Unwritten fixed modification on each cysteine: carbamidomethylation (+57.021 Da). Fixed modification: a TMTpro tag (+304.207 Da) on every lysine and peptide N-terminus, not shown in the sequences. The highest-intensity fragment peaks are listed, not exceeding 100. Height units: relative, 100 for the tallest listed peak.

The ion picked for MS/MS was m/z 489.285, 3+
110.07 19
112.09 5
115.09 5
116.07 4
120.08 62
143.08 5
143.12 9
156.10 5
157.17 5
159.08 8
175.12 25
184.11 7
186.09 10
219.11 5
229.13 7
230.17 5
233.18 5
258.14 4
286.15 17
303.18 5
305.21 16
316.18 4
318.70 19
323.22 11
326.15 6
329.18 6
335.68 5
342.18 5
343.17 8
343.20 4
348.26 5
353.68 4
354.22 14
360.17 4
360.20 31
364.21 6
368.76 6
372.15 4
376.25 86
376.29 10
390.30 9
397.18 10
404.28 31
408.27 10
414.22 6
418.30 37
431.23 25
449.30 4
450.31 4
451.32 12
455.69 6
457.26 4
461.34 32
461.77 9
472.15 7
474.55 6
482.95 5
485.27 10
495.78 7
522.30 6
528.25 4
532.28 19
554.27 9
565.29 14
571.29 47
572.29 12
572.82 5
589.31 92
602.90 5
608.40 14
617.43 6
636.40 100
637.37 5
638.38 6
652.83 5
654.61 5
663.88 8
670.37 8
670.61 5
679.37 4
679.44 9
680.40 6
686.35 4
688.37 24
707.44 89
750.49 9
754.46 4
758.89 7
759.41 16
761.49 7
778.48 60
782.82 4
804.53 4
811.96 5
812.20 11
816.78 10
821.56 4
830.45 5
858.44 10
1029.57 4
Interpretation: ALFAAVGTAGQR, probability 99%
Modifications: only the fixed ones; Elemental formula: C59[13C]7H109N17[15N]2O18; Matched intensity: 63%; Cleavages seen: 10 of 11; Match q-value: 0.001; Protein: Alpha-aminoadipic semialdehyde dehydrogenase (ALDH7A1, P49419); Protein positions: 318-329; Protein's organism: Homo sapiens; Measured neutral mass: 1464.833 Da; Order not fixed by the main ion series: L2-F3
Fragment assignments:
m/z 112.09: Imm-R-NH3
m/z 115.09: int AA-CO
m/z 120.08: Imm-F
m/z 143.08: int AA
m/z 159.08: int GT
m/z 175.12: y1
m/z 186.09: int GQ
m/z 219.11: int FA
m/z 258.14: int VGT
m/z 286.15: y2-NH3
m/z 303.18: y2
m/z 305.21: cleaved tag
m/z 329.18: int AVGT
m/z 335.68: y7-H2O++
m/z 343.17: y3-NH3
m/z 348.26: a1
m/z 360.20: y3
m/z 376.25: b1
m/z 431.23: y4
m/z 461.34: a2
m/z 532.28: y5
m/z 571.29: y6-H2O
m/z 572.29: y6-NH3
m/z 589.31: y6
m/z 608.40: a3
m/z 636.40: b3
m/z 670.37: y7-H2O
m/z 679.44: a4
m/z 688.37: y7
m/z 707.44: b4
m/z 750.49: a5
m/z 759.41: y8
m/z 778.48: b5
m/z 830.45: y9

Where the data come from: Source species: Homo sapiens. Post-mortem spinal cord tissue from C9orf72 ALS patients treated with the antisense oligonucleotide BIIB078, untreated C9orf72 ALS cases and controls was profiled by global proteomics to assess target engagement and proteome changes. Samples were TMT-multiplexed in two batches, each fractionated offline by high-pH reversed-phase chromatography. Peptides were produced with trypsin as the protease. Instrument: Orbitrap Astral, HCD.